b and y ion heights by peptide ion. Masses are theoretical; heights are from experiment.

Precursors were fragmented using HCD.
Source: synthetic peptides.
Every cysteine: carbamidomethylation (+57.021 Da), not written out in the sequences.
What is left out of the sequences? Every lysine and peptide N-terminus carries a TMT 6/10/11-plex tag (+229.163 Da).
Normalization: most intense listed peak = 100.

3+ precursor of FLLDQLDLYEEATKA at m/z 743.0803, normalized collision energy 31
447.313 = 41 y2, 490.323 = 14 b2, 548.361 = 67 y3, 603.407 = 32 b3, 619.398 = 42 y4, 718.434 = 33 b4
748.440 = 37 y5, 846.492 = 55 b5, 877.483 = 27 y6, 959.576 = 17 b6, 1040.546 = 18 y7, 1074.603 = 100 b7
1187.687 = 62 b8, 1350.751 = 9 b9

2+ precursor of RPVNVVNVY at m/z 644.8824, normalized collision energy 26
182.081 = 3 y1, 281.150 = 6 y2, 348.721 = 2 b4(2+), 386.271 = 4 b1, 395.193 = 2 y3, 398.256 = 5 b5(2+)
447.790 = 18 b6(2+), 504.811 = 100 b7(2+), 554.345 = 86 b8(2+), 696.435 = 2 b4, 795.504 = 6 b5, 894.572 = 17 b6
903.493 = 1 y8, 1008.615 = 22 b7, 1107.684 = 3 b8

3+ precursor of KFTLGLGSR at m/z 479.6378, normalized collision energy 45
175.119 = 100 y1, 262.151 = 9 y2, 294.218 = 34 b1(2+), 319.172 = 19 y3, 367.752 = 31 b2(2+), 418.276 = 78 b3(2+)
432.257 = 12 y4, 474.818 = 37 b4(2+), 489.278 = 49 y5, 503.328 = 94 b5(2+), 559.871 = 6 b6(2+), 587.428 = 11 b1
588.381 = 9 b7(2+), 602.362 = 32 y6, 631.897 = 7 b8(2+), 703.410 = 28 y7, 734.497 = 5 b2, 835.544 = 5 b3
850.478 = 36 y8, 948.628 = 2 b4, 1005.650 = 5 b5

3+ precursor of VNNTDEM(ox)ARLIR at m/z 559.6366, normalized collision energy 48
175.119 = 100 y1, 279.198 = 2 y4(2+), 288.203 = 28 y2, 314.716 = 10 y5(2+), 329.239 = 60 b1, 401.287 = 35 y3
443.282 = 66 b2, 557.324 = 22 b3, 658.372 = 5 b4, 773.399 = 19 b5, 902.442 = 3 b6

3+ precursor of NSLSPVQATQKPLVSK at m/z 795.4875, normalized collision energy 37
344.213 = 17 b1, 376.276 = 15 y1, 431.245 = 26 b2, 463.308 = 34 y2, 544.329 = 30 b3, 562.376 = 17 y3
565.389 = 13 y6(2+), 629.418 = 7 y7(2+), 631.361 = 54 b4, 675.460 = 7 y4, 679.942 = 11 y8(2+), 715.461 = 12 y9(2+)
728.414 = 1 b5, 772.513 = 100 y5, 779.490 = 11 y10(2+), 806.975 = 50 b11(2+), 827.482 = 19 b6, 829.024 = 2 y11(2+)
855.501 = 2 b12(2+), 877.551 = 29 y12(2+), 912.043 = 11 b13(2+), 921.067 = 17 y13(2+), 955.541 = 14 b7, 961.577 = 9 b14(2+)
977.609 = 4 y14(2+), 1005.093 = 4 b15(2+), 1021.125 = 6 y15(2+), 1026.578 = 9 b8, 1127.626 = 6 b9, 1129.771 = 8 y6
1255.684 = 8 b10, 1257.829 = 3 y7, 1358.877 = 4 y8, 1429.914 = 5 y9, 1557.973 = 2 y10, 1612.942 = 2 b11
1754.094 = 1 y12

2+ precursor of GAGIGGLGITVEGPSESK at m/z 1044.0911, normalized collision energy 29
287.192 = 12 b1, 358.229 = 20 b2, 376.276 = 28 y1, 415.250 = 31 b3, 463.308 = 47 y2, 528.334 = 47 b4
585.356 = 23 b5, 592.350 = 11 y3, 642.377 = 28 b6, 679.382 = 3 y4, 755.461 = 40 b7, 776.435 = 34 y5
812.483 = 40 b8, 833.457 = 100 y6, 925.567 = 47 b9, 962.499 = 53 y7, 1026.615 = 37 b10, 1061.568 = 25 y8
1125.683 = 24 b11, 1162.615 = 51 y9, 1254.725 = 49 b12, 1275.699 = 10 y10, 1311.747 = 15 b13, 1332.721 = 34 y11
1445.805 = 6 y12, 1495.832 = 3 b15, 1502.826 = 9 y13, 1559.848 = 24 y14, 1624.874 = 9 b16, 1672.932 = 3 y15
1711.906 = 4 b17, 1729.953 = 9 y16, 1800.990 = 3 y17

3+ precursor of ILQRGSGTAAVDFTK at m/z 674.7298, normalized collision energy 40
343.254 = 32 b1, 370.753 = 7 b4(2+), 376.276 = 58 y1, 399.263 = 3 b5(2+), 442.779 = 2 b6(2+), 456.338 = 20 b2
471.290 = 3 b7(2+), 477.323 = 51 y2, 521.814 = 16 b8(2+), 557.333 = 35 b9(2+), 584.397 = 17 b3, 592.851 = 39 b10(2+)
624.392 = 75 y3, 642.385 = 18 b11(2+), 699.899 = 100 b12(2+), 739.419 = 62 y4, 773.433 = 8 b13(2+), 823.957 = 3 b14(2+)
838.487 = 22 y5, 840.468 = 11 y14(2+), 884.552 = 2 b6, 909.524 = 16 y6, 980.561 = 9 y7, 1042.621 = 5 b8
1081.609 = 2 y8, 1113.658 = 9 b9, 1138.631 = 4 y9, 1184.695 = 13 b10, 1225.663 = 4 y10, 1282.684 = 7 y11
1398.790 = 25 b12, 1545.859 = 2 b13

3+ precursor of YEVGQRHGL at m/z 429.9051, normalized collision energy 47
132.102 = 19 y1, 189.123 = 5 y2, 326.182 = 20 y3, 393.234 = 100 b1, 481.766 = 2 b6(2+), 482.283 = 5 y4
522.276 = 68 b2, 610.342 = 2 y5, 621.345 = 6 b3, 667.363 = 9 y6, 678.366 = 4 b4, 766.432 = 1 y7
806.425 = 2 b5

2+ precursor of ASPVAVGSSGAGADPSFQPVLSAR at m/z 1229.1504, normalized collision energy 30
175.119 = 2 y1, 301.207 = 8 b1, 333.188 = 2 y3, 388.239 = 14 b2, 584.361 = 10 b4, 642.393 = 8 y6
655.398 = 16 b5, 754.466 = 18 b6, 770.452 = 2 y7, 811.488 = 4 b7, 898.520 = 4 b8, 985.552 = 4 b9
1042.573 = 2 b10, 1101.605 = 100 y10, 1113.610 = 4 b11, 1216.632 = 2 y11, 1241.669 = 4 b13, 1344.691 = 4 y13
1356.696 = 55 b14, 1472.749 = 4 y15, 1559.781 = 2 y16, 1646.813 = 2 y17, 1703.835 = 12 y18, 1802.903 = 4 y19
1815.907 = 2 b18, 1873.940 = 4 y20

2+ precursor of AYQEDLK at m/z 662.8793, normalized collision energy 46
301.207 = 100 b1, 376.276 = 50 y1, 464.271 = 42 b2, 489.360 = 53 y2, 592.329 = 28 b3, 604.387 = 12 y3
721.372 = 13 b4, 733.429 = 8 y4, 836.399 = 46 b5, 861.488 = 3 y5, 949.483 = 3 b6, 1024.551 = 4 y6

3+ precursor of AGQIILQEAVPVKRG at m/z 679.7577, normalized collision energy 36
301.207 = 20 b1, 358.229 = 10 b2, 393.263 = 35 y5(2+), 442.798 = 10 y6(2+), 478.316 = 50 y7(2+), 486.287 = 60 b3
542.837 = 10 y8(2+), 599.371 = 100 b4, 606.867 = 15 y9(2+), 663.409 = 20 y10(2+), 712.456 = 100 b5, 719.951 = 15 y11(2+)
776.493 = 10 y12(2+), 785.519 = 90 y5, 825.540 = 35 b6, 869.033 = 15 y14(2+), 884.588 = 15 y6, 953.598 = 10 b7
955.625 = 20 y7, 1082.641 = 15 b8, 1084.668 = 20 y8, 1153.678 = 10 b9, 1212.726 = 20 y9, 1252.746 = 5 b10
1325.810 = 15 y10, 1438.894 = 5 y11